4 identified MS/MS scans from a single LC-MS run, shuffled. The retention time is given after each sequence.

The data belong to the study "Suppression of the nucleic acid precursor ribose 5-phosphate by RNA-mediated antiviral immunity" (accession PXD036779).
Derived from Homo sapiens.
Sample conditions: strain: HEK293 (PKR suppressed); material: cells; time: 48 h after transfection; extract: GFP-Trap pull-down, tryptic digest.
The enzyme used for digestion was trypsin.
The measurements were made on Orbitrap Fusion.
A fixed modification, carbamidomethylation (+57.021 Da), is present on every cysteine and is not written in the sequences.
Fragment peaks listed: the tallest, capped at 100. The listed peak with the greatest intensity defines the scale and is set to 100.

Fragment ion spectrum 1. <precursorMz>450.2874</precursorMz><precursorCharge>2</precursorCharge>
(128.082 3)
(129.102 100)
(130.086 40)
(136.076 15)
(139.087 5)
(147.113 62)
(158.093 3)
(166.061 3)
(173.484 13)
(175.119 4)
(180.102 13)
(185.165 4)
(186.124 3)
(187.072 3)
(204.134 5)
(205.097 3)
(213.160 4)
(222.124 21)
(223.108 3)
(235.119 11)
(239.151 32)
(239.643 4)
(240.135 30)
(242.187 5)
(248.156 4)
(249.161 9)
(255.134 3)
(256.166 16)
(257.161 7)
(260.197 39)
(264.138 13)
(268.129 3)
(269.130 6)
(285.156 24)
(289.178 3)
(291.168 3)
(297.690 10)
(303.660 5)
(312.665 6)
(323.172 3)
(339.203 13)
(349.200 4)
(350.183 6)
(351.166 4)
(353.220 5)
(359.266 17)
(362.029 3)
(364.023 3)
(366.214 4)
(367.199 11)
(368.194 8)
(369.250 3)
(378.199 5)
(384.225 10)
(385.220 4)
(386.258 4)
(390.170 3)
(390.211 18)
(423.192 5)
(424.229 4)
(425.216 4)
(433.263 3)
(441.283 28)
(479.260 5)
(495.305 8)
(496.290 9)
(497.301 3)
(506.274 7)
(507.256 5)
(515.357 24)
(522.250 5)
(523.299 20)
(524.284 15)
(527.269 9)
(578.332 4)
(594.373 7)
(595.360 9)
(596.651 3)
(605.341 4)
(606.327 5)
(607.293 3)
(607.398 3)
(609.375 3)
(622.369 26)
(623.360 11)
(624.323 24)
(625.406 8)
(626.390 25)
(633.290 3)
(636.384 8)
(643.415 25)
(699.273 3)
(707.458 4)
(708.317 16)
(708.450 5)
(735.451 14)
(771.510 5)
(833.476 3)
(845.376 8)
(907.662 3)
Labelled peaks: 129.102 = y1-18; 130.086 = y1-17; 147.113 = y1; 185.165 = internal-VL-28; 213.160 = internal-VL; 239.151 = b2-18; 240.135 = b2-17; 242.187 = y2-18; 256.166 = internal-GVV; 257.161 = b2; 260.197 = y2; 285.156 = internal-QGV; 359.266 = y3; 368.194 = b3-17; 369.250 = internal-GVVL; 384.225 = internal-QGVV; 385.220 = b3; 386.258 = y7^2+; 424.229 = b4-18; 425.216 = b4-17; 441.283 = parent-18^2+; 515.357 = y5; 523.299 = b5-18; 524.284 = b5-17; 622.369 = b6-18; 626.390 = y6-17; 643.415 = y6; 735.451 = b7-18; 771.510 = y7
Ranked matches:
1. QKQGVVLK - almost certain, 99%
RT: 21.4 min

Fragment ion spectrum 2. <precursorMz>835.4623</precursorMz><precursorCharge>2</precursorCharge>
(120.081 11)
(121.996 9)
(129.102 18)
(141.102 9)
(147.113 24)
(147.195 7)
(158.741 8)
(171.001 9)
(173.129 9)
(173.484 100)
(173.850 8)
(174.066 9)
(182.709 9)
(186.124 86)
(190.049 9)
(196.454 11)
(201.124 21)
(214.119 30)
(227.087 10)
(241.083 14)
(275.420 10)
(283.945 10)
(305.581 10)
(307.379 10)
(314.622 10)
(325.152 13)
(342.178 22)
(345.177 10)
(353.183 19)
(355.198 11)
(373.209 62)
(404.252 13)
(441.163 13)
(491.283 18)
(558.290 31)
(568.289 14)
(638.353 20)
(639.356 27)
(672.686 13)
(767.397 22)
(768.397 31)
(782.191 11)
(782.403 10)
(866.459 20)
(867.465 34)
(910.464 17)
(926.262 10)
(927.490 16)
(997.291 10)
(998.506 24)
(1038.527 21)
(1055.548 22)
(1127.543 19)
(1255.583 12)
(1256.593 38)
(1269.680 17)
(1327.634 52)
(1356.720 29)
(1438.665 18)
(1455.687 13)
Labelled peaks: 129.102 = y1-18; 147.113 = y1; 173.129 = a2; 201.124 = b2; 355.198 = y3-18; 373.209 = y3; 558.290 = y5; 782.403 = y7-17; 910.464 = y8-17; 927.490 = y8; 1038.527 = y9-17; 1055.548 = y9; 1269.680 = y11; 1356.720 = y12
Ranked matches:
1. ISLSTLQQQLGQPEK - almost certain, 99%
RT: 68.1 min

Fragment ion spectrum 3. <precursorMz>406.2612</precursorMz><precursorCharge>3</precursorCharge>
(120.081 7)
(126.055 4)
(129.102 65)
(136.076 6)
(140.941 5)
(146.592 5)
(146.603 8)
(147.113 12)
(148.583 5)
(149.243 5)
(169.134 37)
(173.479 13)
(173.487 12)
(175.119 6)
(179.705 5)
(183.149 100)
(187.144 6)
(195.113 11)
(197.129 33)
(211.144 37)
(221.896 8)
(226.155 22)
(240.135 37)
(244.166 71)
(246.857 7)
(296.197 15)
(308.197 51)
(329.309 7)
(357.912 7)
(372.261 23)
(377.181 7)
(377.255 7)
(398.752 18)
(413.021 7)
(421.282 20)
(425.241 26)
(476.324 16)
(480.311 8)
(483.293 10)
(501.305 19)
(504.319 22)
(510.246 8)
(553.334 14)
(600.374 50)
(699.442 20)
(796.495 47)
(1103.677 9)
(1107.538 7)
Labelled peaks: 129.102 = y1-18; 147.113 = y1; 169.134 = internal-PV-28; 183.149 = a2; 195.113 = internal-PP; 197.129 = internal-PV; 211.144 = b2; 226.155 = y2-18; 244.166 = y2; 296.197 = internal-PVV; 308.197 = b3; 372.261 = y3; 398.752 = y7^2+; 421.282 = b4; 425.241 = internal-PVVE; 483.293 = y4-18; 501.305 = y4; 504.319 = internal-PPLPV; 553.334 = internal-PVVEK; 600.374 = y5; 699.442 = y6; 796.495 = y7; 1103.677 = y10
Ranked matches:
1. LPPLPVVEKPK - almost certain, 99%
RT: 47.1 min

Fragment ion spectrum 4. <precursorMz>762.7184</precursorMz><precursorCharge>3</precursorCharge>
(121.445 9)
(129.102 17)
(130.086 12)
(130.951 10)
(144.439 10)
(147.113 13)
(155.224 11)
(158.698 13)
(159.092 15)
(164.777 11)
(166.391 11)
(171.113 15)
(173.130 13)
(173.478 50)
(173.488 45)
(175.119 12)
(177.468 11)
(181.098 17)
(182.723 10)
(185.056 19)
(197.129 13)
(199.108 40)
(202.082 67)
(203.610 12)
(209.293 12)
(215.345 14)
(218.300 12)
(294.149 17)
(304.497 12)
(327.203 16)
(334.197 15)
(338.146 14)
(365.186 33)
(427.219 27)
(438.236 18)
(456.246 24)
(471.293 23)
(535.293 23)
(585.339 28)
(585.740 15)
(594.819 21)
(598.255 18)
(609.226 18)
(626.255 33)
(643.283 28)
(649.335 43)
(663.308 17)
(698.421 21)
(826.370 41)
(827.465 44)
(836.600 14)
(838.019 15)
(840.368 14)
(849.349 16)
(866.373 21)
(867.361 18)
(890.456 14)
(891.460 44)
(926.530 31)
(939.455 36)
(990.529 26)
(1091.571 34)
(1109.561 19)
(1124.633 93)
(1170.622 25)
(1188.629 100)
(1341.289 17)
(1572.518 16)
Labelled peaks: 129.102 = y1-18; 130.086 = y1-17; 147.113 = y1; 185.056 = b2-17; 202.082 = b2; 294.149 = y2; 365.186 = y3; 427.219 = internal-PTVE; 456.246 = internal-VELN; 471.293 = y5-64; 535.293 = y5; 585.339 = y6-64; 594.819 = y11^2+; 626.255 = b6-17; 643.283 = b6; 649.335 = y6; 698.421 = y7-64; 827.465 = y8-64; 866.373 = b9-18; 867.361 = b9-17; 891.460 = y8; 926.530 = y9-64; 990.529 = y9; 1091.571 = y10; 1124.633 = y11-64; 1170.622 = y11-18; 1188.629 = y11
Ranked matches:
1. SNVNNNPGSITPTVELNGLAM[+15.9949]K - almost certain, 99%
RT: 64.2 min